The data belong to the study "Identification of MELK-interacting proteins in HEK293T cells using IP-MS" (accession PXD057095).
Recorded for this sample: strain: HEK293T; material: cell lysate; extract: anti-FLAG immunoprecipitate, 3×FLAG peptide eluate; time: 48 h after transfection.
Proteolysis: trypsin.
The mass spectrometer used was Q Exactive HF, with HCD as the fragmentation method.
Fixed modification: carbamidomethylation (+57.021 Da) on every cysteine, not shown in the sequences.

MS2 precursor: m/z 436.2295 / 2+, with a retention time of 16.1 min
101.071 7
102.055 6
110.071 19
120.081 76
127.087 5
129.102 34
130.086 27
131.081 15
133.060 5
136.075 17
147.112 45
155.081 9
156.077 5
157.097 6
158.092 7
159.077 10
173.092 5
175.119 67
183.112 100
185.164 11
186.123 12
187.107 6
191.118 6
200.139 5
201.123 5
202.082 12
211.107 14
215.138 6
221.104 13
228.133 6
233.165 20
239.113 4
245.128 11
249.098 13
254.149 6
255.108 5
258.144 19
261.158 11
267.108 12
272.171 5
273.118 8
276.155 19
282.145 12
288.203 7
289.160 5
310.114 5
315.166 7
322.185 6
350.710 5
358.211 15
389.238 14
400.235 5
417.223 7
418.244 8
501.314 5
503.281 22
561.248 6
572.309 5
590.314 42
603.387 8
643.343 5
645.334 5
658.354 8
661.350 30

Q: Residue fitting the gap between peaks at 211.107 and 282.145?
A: Observed 71.038, residue mass 71.037, matched to alanine (A).

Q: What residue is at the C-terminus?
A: K = lysine.

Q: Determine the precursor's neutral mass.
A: 870.444 Da, i.e. (m/z − 1.00728) × 2.

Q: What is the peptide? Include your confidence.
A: (pyro)-QVASNLEK [almost certain]

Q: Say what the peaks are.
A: 183.11 = a2, 147.11 = y1, 590.31 = y5, 129.10 = y1-H2O, 661.35 = y6, 130.09 = y1-NH3, 503.28 = y4, 276.16 = y2, 258.14 = y2-H2O, 211.11 = b2, 389.24 = y3, 282.15 = b3, 273.12 = int(ASN), 315.17 = int(SNL), 101.07 = Imm-Q, 102.06 = Imm-E, 254.15 = a3, 255.11 = int(ASN-H2O), 643.34 = y6-H2O

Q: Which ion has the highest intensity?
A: Assignment for m/z 183.112: a2, i.e. the first 2 residues (QV), charge 1+, minus CO.

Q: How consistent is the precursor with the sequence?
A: Calculation gives m/z 436.2296, hence an error of -0.3 ppm.

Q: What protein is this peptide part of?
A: Myosin-10 (MYH10, P35580), residues 1441 to 1448.